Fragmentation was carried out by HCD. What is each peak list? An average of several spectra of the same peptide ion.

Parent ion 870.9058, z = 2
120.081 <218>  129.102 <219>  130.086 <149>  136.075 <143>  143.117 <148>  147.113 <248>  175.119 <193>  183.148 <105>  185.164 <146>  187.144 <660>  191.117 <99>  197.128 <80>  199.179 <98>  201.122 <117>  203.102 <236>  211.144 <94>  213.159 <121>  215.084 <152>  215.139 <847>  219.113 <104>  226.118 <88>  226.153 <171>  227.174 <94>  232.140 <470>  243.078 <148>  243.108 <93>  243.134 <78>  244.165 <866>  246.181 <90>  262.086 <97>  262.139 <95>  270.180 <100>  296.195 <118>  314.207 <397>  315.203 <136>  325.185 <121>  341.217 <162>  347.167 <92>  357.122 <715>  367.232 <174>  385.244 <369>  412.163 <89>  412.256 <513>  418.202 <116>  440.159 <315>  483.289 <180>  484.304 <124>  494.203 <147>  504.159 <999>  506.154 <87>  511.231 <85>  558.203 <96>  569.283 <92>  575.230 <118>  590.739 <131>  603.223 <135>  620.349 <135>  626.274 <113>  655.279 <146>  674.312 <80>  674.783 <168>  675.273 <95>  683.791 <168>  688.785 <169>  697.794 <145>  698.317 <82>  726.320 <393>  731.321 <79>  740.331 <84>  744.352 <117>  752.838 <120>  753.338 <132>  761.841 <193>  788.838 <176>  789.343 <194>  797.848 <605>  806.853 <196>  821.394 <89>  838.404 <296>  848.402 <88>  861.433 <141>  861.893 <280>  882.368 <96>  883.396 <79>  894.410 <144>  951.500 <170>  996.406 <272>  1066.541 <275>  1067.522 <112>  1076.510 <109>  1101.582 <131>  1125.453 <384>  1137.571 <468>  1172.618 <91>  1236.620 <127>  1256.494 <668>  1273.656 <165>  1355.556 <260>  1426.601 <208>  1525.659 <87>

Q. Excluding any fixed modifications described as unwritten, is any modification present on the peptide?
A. Yes; methylthio (MMTS) blocking on N8.

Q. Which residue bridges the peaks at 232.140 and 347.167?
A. The gap is 115.027, which matches aspartate (D), residue mass 115.027.

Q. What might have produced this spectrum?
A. {"TLVAVMEN[+45.9877]YQQADGR": 0.99}

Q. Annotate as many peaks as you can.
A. 136.075 = imm. Y; 175.119 = y1; 187.144 = a2; 197.128 = b2-H2O; 215.139 = b2; 232.140 = y2; 270.180 = VAV internal; 296.195 = b3-H2O; 314.207 = b3; 347.167 = y3; 367.232 = b4-H2O; 385.244 = b4; 418.202 = y4; 861.893 = p-H2O++

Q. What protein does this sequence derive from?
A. Serine--tRNA ligase (serS, P0A8L1), residues 398 to 412.